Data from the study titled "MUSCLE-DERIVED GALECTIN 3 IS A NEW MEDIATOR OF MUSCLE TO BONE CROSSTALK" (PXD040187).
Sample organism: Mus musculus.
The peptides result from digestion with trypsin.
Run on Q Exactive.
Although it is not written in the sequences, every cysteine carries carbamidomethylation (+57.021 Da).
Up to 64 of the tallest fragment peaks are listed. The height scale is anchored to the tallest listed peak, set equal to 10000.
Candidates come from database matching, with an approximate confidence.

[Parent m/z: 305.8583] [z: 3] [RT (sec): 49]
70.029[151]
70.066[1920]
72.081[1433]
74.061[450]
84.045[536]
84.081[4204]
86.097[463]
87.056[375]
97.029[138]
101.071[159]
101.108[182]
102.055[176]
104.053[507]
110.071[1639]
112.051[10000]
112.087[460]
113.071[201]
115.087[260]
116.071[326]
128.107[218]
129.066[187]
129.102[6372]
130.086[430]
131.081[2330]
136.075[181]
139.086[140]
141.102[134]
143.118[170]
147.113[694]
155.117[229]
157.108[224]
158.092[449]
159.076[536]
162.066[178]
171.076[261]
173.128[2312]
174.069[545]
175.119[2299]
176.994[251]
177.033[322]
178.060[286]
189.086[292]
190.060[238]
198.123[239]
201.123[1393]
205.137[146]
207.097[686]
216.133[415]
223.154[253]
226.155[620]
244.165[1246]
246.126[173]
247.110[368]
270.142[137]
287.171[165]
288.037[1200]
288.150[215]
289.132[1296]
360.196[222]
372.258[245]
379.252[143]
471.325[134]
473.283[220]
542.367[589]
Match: SASKAVKPK (prob. 99%)
Chemical formula: C40H74N12O12
Monoisotopic mass: 914.5549 Da
Cleavages seen: 6 of 8
From protein: Histone H1.2 (H1-2, P15864)
Location: 187-195
Order not fixed by the main ion series: S1-A2, S3-K4
Ion assignments: P immonium = 70.066; V immonium = 72.081; y1^2+ = 74.061; K-NH3 immonium = 84.081; K immonium = 101.108; y1-H2O = 129.102; y1-NH3 = 130.086; a2 = 131.081; y1 = 147.113; b2 = 159.076; y2-H2O = 226.155; y2 = 244.165; y3 = 372.258; y7^2+ = 379.252; y4 = 471.325; y5 = 542.367